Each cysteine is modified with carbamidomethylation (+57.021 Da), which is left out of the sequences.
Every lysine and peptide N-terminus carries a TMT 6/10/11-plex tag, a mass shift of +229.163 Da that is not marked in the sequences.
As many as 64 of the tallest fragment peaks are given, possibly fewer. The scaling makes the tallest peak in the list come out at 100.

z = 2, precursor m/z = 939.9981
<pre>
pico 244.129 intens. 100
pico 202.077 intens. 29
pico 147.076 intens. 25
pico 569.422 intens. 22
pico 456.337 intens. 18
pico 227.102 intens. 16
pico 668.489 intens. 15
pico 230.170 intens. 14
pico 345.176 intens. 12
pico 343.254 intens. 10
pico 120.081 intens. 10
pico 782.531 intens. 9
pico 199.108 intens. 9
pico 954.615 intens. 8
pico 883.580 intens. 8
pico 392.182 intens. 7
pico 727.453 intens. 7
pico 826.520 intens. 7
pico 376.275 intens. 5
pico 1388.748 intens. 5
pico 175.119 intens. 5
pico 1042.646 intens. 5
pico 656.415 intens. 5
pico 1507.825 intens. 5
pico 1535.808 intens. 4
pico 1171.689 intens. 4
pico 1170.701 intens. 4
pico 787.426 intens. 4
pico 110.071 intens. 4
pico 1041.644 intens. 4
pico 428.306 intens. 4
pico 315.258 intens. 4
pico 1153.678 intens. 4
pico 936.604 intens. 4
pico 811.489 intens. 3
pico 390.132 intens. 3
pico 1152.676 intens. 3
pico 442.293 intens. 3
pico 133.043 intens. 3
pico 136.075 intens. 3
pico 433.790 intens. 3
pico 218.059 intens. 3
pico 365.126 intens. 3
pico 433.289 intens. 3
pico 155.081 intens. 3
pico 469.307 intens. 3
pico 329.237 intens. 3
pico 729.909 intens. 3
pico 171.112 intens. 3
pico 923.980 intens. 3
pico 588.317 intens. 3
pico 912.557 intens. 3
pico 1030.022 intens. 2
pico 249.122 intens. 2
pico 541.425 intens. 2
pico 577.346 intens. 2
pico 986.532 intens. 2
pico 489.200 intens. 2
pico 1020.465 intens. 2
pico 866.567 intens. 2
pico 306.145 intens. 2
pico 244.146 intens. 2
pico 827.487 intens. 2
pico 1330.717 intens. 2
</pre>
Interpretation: ILIVNTASECGFTPQ [0.99]
Mods: only the fixed ones
Chemical formula: C80[13C]4H136N19[15N]O26S
Precursor mass error: +3.0 ppm
Intensity explained: 67%
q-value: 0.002
Neutral mass: 1877.982 Da
Marked peaks: imm. F (120.081), imm. C(cam) (133.043), y1 (147.076), int. TP-CO (171.112), int. TP (199.108), int. CG (218.059), y2-NH3 (227.102), intact tag (230.170), y2 (244.129), int. FT (249.122), int. GFT (306.145), a1 (315.258), b1 (343.254), y3 (345.176), int. CGF (365.126), b2 (456.337), a3 (541.425), b3 (569.422), b4 (668.489), b5 (782.531), b6 (883.580), b7-H2O (936.604), b7 (954.615), b8 (1041.644), b9-H2O (1152.676), b9-H2O 13C (1153.678), b9 (1170.701), b10 (1330.717)

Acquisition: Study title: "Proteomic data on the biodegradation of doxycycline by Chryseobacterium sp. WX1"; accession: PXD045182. The sample was sourced from Chryseobacterium sp. P567. The sample: strain: WX1; material: cells; time: 24 h; medium: doxycycline degradation medium. Peptides were produced with trypsin as the protease. Instrument = Orbitrap Exploris 480; fragmentation = HCD.